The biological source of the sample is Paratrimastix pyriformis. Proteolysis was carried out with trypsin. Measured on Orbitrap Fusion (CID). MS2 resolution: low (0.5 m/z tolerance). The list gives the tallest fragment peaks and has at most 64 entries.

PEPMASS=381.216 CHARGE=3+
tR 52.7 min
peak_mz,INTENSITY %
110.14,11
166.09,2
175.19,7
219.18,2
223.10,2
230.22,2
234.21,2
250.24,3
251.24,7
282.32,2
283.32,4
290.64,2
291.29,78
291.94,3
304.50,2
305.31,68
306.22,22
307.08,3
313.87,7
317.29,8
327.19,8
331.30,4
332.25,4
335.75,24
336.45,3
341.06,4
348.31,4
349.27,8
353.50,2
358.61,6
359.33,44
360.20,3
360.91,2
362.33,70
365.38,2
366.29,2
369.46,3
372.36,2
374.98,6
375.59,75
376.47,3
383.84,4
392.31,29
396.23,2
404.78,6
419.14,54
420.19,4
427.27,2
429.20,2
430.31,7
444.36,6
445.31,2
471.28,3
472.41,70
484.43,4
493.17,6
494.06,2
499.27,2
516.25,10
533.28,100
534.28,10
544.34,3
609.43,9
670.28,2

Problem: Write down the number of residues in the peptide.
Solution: The peptide is 7 residues long.

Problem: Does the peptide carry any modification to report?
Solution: Yes. The peptide carries the following: a TMT 6/10/11-plex tag on the N-terminus.

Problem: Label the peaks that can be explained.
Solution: 175.19 -> y1; 533.28 -> y4; 335.75 -> y5++; 392.31 -> y6++; 359.33 -> b1; 472.41 -> b2; 609.43 -> b3; 305.31 -> b3++; 362.33 -> b4++; 516.25 -> y4-NH3; 331.30 -> a1; 444.36 -> a2; 419.14 -> y3 or b5++; 375.59 -> prec-H2O+++; 110.14 -> imm. H; 360.20 -> b1 isotope; 534.28 -> y4 isotope

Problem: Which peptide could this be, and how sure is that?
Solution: (+229.16)-EIHNLMR (confident)

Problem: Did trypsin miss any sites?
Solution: None.

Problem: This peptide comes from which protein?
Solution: RNA recognition motif (PAPYR_305, A0ABQ8UZQ8), residues 68 to 74; number of other genes with the same peptide: 1.